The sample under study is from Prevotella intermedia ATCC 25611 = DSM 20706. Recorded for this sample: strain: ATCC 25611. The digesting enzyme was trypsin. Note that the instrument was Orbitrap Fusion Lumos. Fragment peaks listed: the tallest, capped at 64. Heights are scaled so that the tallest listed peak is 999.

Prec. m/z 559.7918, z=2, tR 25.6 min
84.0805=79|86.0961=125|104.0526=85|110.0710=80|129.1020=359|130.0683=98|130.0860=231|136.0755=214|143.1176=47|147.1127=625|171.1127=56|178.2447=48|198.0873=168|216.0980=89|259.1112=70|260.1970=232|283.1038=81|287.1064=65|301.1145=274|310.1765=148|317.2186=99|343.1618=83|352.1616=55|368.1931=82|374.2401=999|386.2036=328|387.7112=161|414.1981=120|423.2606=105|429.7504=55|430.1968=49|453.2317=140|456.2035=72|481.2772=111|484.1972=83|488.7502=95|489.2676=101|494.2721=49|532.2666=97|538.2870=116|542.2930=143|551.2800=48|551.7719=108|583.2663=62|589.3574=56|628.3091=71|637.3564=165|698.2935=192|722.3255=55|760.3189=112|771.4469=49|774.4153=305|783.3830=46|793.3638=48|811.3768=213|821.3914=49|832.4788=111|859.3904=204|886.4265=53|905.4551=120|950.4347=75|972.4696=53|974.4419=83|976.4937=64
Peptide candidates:
1. [Delta:H(2)C(2)]-MEDKTEVIK [0.60]
2. other [0.40]
Fragment ions: 147.11 [y(1)] | 260.20 [y(2)] | 589.36 [y(5)] | 832.48 [y(7)] | 287.11 [b(2)] | 760.32 [b(6)] | 859.39 [b(7)] | 430.20 [b(7)++] | 972.47 [b(8)] | 129.10 [y(1)-H2O] | 130.09 [y(1)-NH3] | 130.07 [a(1)] | 259.11 [a(2)] | 551.28 [precursor-NH3++] | 84.08 [K-NH3 immonium] | 86.10 [L/I immonium] | 104.05 [M immonium]